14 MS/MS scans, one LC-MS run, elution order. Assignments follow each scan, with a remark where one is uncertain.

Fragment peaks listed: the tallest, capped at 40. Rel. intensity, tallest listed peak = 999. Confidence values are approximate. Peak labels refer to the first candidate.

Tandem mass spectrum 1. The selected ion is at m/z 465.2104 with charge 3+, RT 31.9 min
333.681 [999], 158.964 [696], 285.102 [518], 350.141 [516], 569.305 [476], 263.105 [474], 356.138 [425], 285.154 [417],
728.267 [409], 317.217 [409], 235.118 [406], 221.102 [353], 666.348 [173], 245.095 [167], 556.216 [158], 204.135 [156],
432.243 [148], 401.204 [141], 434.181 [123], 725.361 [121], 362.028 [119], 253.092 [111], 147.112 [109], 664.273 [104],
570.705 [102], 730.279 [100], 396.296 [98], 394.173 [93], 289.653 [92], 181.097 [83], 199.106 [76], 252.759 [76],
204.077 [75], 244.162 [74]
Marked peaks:
* 147.112 = y(1)
* 204.135 = y(2)
* 317.217 = y(3)
* 432.243 = y(4)
* 569.305 = y(5)
* 285.154 = y(5) 2+
* 666.348 = y(6)
* 333.681 = y(6) 2+
* 285.102 = b(2)
* 356.138 = b(3)
* 556.216 = b(5)
* 728.267 = b(7)
* 221.102 = b(2)-CH4SO
* 235.118 = internal-PH
* 253.092 = internal-HD
ID: M(ox)HAAEGDPHDIGK (near certain)
Mass error: +0.1 ppm
Intensity explained: 61%
Backbone bonds with an ion: 9 of 12
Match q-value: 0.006
Neutral mass: 1392.609 Da
Cleavage: one end was not made by the enzyme
Residues the ladder does not order: M1-H2, A4-E5, G6-D7

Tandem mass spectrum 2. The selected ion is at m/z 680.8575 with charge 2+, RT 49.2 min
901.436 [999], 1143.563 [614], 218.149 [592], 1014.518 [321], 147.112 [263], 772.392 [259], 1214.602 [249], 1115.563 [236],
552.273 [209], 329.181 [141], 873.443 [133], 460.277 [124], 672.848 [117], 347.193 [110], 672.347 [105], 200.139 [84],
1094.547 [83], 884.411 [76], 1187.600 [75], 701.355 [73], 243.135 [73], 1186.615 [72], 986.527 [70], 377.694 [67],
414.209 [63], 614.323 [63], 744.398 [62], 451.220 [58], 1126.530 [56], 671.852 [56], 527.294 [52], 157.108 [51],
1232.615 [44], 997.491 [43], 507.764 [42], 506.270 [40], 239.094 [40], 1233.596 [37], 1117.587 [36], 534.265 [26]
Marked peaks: none made
ID: unassigned
Neutral mass: 1359.700 Da

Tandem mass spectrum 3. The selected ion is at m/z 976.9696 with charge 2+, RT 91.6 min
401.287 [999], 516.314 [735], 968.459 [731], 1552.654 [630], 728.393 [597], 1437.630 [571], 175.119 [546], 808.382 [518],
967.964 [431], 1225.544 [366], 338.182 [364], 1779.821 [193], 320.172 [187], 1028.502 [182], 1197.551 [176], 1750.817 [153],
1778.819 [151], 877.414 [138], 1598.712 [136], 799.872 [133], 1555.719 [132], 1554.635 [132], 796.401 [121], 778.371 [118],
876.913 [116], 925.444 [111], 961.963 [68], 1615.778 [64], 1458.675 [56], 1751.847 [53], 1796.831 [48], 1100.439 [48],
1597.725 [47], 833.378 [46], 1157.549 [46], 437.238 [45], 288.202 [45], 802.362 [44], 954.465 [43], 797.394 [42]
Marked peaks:
* 175.119 = y(1)
* 288.202 = y(2)
* 401.287 = y(3)
* 516.314 = y(4)
* 728.393 = y(6)
* 1028.502 = y(9)
* 1157.549 = y(10)
* 1615.778 = y(14)
* 808.382 = y(14) 2+
* 876.913 = y(15) 2+
* 338.182 = b(3)
* 796.401 = b(7)
* 925.444 = b(8)
* 1225.544 = b(11)
* 1437.630 = b(13)
* 1552.654 = b(14)
* 833.378 = b(15) 2+
* 1778.819 = b(16)
* 954.465 = y(8)-NH3
* 799.872 = y(14)-NH3 2+
* 320.172 = b(3)-H2O
* 1197.551 = a(11)
* 1750.817 = a(16)
* 967.964 = precursor-H2O 2+
* 968.459 = precursor-NH3 2+
* 877.414 = y(15) 2+ 13C
* 1779.821 = b(16) 13C
ID: SIHPPLEEGNEPDDLIR + a sodium ion in place of a proton (+21.982 Da) (site open) (very likely)
Neutral mass: 1951.925 Da

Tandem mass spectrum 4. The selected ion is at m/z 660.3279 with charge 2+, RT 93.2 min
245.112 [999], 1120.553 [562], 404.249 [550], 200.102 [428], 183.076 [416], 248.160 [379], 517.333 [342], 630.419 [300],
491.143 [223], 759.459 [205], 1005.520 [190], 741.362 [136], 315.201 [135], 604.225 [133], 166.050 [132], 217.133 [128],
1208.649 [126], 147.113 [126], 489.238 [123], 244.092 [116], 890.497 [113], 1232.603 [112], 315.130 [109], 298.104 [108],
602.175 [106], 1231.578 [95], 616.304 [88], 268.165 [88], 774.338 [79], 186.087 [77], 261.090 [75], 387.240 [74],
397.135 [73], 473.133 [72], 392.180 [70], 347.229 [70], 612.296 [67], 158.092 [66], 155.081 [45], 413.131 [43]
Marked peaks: none made
ID: no confident match
Neutral mass: 1318.641 Da

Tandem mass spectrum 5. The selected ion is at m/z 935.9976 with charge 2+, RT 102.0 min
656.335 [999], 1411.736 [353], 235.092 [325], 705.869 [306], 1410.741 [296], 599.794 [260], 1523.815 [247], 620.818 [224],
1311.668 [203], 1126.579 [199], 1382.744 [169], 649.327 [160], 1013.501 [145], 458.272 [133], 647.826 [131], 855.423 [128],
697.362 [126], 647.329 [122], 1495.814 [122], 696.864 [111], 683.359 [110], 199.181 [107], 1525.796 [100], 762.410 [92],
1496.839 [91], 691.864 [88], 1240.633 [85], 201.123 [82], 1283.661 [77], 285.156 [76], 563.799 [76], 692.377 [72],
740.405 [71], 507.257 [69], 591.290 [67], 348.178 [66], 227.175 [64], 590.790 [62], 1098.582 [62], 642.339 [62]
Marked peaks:
* 235.092 = y(2)
* 348.178 = y(3)
* 201.123 = b(2)
* 458.272 = b(4)
* 740.405 = b(7)
* 855.423 = b(8)
* 1013.501 = b(10)
* 507.257 = b(10) 2+
* 1126.579 = b(11)
* 563.799 = b(11) 2+
* 1240.633 = b(12)
* 620.818 = b(12) 2+
* 1311.668 = b(13)
* 656.335 = b(13) 2+
* 1410.741 = b(14)
* 705.869 = b(14) 2+
* 1523.815 = b(15)
* 762.410 = b(15) 2+
* 647.329 = b(13)-H2O 2+
* 647.826 = b(13)-NH3 2+
* 696.864 = b(14)-H2O 2+
* 697.362 = b(14)-NH3 2+
* 1382.744 = a(14)
* 1495.814 = a(15)
* 199.181 = internal-LI-CO
* 227.175 = internal-LI
* 285.156 = internal-NAV
* 1411.736 = b(14) 13C
ID: VTSR(me)PGQDGTINAVLISE (very likely)
Mass error: +0.6 ppm
Intensity explained: 81%
Backbone bonds with an ion: 11 of 17
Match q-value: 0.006
Neutral mass: 1869.981 Da
Residues the ladder does not order: V1-T2, S3-R4, P5-Q7, G9-T10, S17-E18

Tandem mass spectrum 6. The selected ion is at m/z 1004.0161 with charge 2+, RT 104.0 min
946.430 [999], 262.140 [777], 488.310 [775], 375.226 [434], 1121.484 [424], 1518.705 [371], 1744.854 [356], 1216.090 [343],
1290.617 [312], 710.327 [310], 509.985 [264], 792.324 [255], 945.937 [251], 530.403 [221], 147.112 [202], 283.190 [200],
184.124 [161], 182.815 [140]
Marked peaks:
* 147.112 = y(1)
* 262.140 = y(2)
* 375.226 = y(3)
* 488.310 = y(4)
* 792.324 = b(8)
* 1121.484 = b(11)
* 710.327 = b(14) 2+
* 1518.705 = b(15)
ID: KTGGSMDDSELIQGVIIDK with an M+1 precursor (very likely)
Intensity explained: 52%
Backbone bonds with an ion: 7 of 18
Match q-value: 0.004
Neutral mass: 2006.018 Da (M+1 peak)
Residues the ladder does not order: K1-D8, S9-L11, I12-G14

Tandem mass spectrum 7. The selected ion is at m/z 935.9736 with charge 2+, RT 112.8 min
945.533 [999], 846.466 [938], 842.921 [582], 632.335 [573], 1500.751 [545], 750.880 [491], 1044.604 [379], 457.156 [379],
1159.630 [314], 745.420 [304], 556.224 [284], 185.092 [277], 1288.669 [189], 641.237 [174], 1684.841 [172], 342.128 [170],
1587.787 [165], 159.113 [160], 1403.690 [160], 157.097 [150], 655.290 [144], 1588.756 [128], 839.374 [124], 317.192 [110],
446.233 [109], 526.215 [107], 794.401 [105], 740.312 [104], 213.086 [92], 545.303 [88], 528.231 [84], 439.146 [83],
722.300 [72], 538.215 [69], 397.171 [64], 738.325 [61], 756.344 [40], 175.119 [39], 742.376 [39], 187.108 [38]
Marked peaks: none made
ID: not identified
Neutral mass: 1869.933 Da

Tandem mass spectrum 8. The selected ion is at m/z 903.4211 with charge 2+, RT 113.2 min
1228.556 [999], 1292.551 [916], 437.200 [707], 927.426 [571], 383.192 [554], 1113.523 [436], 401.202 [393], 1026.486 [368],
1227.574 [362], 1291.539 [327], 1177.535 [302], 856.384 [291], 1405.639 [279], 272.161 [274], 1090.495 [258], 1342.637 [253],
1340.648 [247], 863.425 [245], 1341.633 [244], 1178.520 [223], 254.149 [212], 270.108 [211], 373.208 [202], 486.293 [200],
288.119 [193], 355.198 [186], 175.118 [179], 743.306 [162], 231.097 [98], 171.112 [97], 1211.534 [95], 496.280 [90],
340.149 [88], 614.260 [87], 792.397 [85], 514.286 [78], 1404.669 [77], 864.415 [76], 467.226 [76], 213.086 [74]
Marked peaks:
* 175.118 = y(1)
* 467.226 = y(3)
* 614.260 = y(4)
* 743.306 = y(5)
* 856.384 = y(6)
* 927.426 = y(7)
* 1090.495 = y(8)
* 1177.535 = y(9)
* 1292.551 = y(10)
* 1405.639 = y(11)
* 171.112 = b(2)
* 272.161 = b(3)
* 401.202 = b(4)
* 514.286 = b(5)
* 863.425 = y(7)-CH4SO
* 1026.486 = y(8)-CH4SO
* 1113.523 = y(9)-CH4SO
* 1228.556 = y(10)-CH4SO
* 1341.633 = y(11)-CH4SO
* 254.149 = b(3)-H2O
* 383.192 = b(4)-H2O
* 496.280 = b(5)-H2O
* 373.208 = a(4)
* 486.293 = a(5)
* 213.086 = internal-TE-H2O
* 231.097 = internal-TE
* 270.108 = internal-GTE-H2O
* 288.119 = internal-GTE
* 1342.637 = y(11)-CH4SO 13C
ID: LGTEIN(deam)SYALEM(ox)YER (very likely)
Mass error: +4.8 ppm
Intensity explained: 77%
Backbone bonds with an ion: 12 of 14
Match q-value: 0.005
Neutral mass: 1804.828 Da
Residues the ladder does not order: L1-G2, Y13-E14

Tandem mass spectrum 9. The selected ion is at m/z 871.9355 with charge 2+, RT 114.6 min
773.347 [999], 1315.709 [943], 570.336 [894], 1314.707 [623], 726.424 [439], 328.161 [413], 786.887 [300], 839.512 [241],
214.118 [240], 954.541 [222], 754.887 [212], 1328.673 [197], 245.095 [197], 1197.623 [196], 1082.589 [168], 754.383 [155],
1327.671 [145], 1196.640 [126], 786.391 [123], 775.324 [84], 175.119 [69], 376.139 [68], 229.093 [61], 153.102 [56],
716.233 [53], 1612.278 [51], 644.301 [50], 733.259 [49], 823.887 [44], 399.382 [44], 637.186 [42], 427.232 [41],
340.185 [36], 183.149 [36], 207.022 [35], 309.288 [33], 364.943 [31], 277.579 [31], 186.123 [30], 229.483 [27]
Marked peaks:
* 175.119 = y(1)
* 570.336 = y(5)
* 726.424 = y(7)
* 839.512 = y(8)
* 954.541 = y(9)
* 1082.589 = y(10)
* 1197.623 = y(11)
* 1328.673 = y(12)
* 786.887 = y(14) 2+
* 153.102 = b(2)-H2O
* 376.139 = internal-PM(ox)M
ID: GIPM(ox)MN(deam)QDIGVPLGQR (toss-up); else GIPM(ox)MNQDIGVPLGQR with an M+1 precursor (long shot)
Neutral mass: 1741.856 Da

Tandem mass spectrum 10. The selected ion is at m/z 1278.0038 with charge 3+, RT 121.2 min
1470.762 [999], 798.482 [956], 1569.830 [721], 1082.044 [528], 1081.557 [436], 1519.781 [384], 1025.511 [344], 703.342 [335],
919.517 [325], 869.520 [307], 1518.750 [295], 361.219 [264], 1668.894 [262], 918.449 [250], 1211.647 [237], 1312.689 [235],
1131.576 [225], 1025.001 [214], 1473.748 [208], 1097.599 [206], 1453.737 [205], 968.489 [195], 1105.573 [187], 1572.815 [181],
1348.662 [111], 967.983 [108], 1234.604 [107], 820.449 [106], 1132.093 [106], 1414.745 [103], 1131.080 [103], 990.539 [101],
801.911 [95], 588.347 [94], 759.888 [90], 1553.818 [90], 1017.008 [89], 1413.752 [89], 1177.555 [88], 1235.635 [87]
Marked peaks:
* 361.219 = y(3)
* 588.347 = y(5)
* 798.482 = y(7)
* 869.520 = y(8)
* 1097.599 = y(10)
* 1211.647 = y(11)
* 1312.689 = y(12)
* 1413.752 = y(13)
* 1470.762 = y(14)
* 1569.830 = y(15)
* 1668.894 = y(16)
* 820.449 = b(7)
* 919.517 = b(8)
* 990.539 = b(9)
* 1105.573 = b(10)
* 1234.604 = b(11)
* 1519.781 = b(14)
* 968.489 = b(18) 2+
* 1025.511 = b(19) 2+
* 1082.044 = b(20) 2+
* 1131.576 = b(21) 2+
* 1453.737 = y(14)-NH3
* 801.911 = b(15)-H2O 2+
* 1414.745 = y(13) 13C
ID: GVLIHHYVADEDGITTDVNLVVGTTNNNAPINLSVR with an M+1 precursor (very likely)
Intensity explained: 72%
Backbone bonds with an ion: 19 of 35
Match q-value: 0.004
Neutral mass: 3830.990 Da (M+1 peak)
Residues the ladder does not order: G1-Y7, D12-I14, T15-V18, P30-I31, N32-L33, S34-R36

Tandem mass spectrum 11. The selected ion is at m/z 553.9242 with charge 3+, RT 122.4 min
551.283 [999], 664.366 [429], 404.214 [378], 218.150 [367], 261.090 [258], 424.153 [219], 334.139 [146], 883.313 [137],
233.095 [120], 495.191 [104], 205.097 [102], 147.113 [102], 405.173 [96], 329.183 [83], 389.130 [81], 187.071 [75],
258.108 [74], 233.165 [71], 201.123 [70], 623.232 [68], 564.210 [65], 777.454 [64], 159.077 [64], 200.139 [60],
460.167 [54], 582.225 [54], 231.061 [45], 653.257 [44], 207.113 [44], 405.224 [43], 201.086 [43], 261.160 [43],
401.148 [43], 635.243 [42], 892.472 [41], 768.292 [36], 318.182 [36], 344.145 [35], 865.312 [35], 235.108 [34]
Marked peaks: none made
ID: no reliable match
Neutral mass: 1658.751 Da

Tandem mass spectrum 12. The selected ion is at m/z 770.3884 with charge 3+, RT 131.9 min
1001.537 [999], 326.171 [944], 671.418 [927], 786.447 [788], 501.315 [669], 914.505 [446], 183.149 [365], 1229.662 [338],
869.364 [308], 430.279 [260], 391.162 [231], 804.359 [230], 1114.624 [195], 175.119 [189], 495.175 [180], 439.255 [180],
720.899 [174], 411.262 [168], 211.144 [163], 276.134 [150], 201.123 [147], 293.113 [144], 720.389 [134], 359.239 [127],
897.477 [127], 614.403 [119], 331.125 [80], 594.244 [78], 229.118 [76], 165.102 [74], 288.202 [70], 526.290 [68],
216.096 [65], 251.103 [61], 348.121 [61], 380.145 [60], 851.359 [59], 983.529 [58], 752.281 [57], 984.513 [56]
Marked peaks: none made
ID: no peptide assigned
Neutral mass: 2308.143 Da

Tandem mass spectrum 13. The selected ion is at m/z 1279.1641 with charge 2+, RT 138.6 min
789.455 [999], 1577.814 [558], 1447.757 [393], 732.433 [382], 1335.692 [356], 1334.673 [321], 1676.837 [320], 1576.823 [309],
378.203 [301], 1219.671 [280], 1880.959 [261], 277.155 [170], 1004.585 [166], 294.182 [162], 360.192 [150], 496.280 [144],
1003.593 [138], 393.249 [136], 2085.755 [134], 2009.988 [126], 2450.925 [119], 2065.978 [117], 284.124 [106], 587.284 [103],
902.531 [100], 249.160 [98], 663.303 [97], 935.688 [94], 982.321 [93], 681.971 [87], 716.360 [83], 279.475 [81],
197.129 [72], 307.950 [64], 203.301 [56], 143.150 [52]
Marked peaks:
* 294.182 = y(2)
* 393.249 = y(3)
* 732.433 = y(6)
* 789.455 = y(7)
* 277.155 = b(2)
* 378.203 = b(3)
* 360.192 = b(3)-H2O
* 716.360 = b(7)-H2O
* 249.160 = a(2)
* 284.124 = internal-GPE
ID: LYTLGEGFIEIDSETVGPEIVFK with an M+1 precursor (very likely)
Intensity explained: 36%
Backbone bonds with an ion: 6 of 22
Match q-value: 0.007
Neutral mass: 2556.314 Da (M+1 peak)
Residues the ladder does not order: L1-Y2, L4-V16, P18-I20, F22-K23

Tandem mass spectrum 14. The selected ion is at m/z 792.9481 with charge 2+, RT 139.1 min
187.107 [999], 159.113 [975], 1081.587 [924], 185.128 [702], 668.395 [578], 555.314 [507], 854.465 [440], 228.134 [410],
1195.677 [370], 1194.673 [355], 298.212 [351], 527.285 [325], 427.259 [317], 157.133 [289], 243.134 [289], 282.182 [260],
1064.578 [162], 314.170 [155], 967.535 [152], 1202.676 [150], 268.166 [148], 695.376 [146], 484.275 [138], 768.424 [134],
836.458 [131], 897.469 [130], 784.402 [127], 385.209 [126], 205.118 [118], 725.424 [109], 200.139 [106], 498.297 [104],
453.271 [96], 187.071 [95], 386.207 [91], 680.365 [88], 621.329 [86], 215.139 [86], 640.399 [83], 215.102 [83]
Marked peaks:
* 205.118 = y(2)
* 185.128 = b(2)
* 298.212 = b(3)
* 427.259 = b(4)
* 498.297 = b(5)
* 555.314 = b(6)
* 668.395 = b(7)
* 725.424 = b(8)
* 854.465 = b(9)
* 967.535 = b(10)
* 1081.587 = b(11)
* 1194.673 = b(12)
* 187.107 = y(2)-H2O
* 836.458 = b(9)-H2O
* 1064.578 = b(11)-NH3
* 157.133 = a(2)
* 640.399 = a(7)
* 187.071 = internal-GE
* 200.139 = internal-LN-CO
* 215.139 = internal-LE-CO
* 228.134 = internal-LN
* 243.134 = internal-LE
* 314.170 = internal-LEA
* 1195.677 = b(12) 13C
ID: ALLEAGIGELNIVSVS (near certain)
Mass error: +2.9 ppm
Intensity explained: 72%
Backbone bonds with an ion: 12 of 15
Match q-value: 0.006
Neutral mass: 1583.882 Da
Cleavage: one end was not made by the enzyme
Residues the ladder does not order: A1-L2, V13-S14, V15-S16

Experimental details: Experimental condition: organism: Methanomassiliicoccus luminyensis; strain: DSM 25720; material: cells; extract: whole cell extract; time: 10 days growth. Digestion enzyme: trypsin. Peptides were fragmented with HCD and the spectra were recorded on Q Exactive.